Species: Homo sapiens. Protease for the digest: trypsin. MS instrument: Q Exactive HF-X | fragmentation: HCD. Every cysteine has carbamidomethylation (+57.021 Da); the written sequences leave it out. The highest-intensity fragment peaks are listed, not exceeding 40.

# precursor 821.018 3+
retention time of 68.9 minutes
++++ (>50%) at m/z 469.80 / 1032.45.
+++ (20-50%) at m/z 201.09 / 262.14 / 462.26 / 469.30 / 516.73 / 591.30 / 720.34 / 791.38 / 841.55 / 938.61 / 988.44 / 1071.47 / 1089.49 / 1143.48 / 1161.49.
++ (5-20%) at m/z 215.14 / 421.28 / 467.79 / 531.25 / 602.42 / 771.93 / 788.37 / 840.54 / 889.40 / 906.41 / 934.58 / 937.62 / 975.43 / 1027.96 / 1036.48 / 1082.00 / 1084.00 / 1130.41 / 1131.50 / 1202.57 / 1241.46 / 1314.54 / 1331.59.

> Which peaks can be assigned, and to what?
201.09: b2, 215.14: int TL, 262.14: y2, 462.26: y4, 516.73: y10-H3PO4^2, 591.30: y5, 720.34: y6, 788.37: p-H3PO4^3, 791.38: y7, 906.41: y8, 975.43: y9-H3PO4, 988.44: b10, 1032.45: y10-H3PO4, 1071.47: b11-H2O, 1082.00: y21-H3PO4^2, 1089.49: b11, 1161.49: y11-H3PO4, 1202.57: b12, 1241.46: y11-H2O

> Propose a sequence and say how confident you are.
AEGGPFKDGETLEGS(ph)DAEESLDK
Estimated probability: 0.99

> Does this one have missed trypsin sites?
missed=1; after K7.

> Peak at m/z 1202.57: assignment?
At m/z 1202.57: b12, corresponding to the first 12 residues (AEGGPFKDGETL), charge 1+.

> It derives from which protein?
Chromodomain-helicase-DNA-binding protein 7 (CHD7, Q9P2D1), residues 2942 to 2964.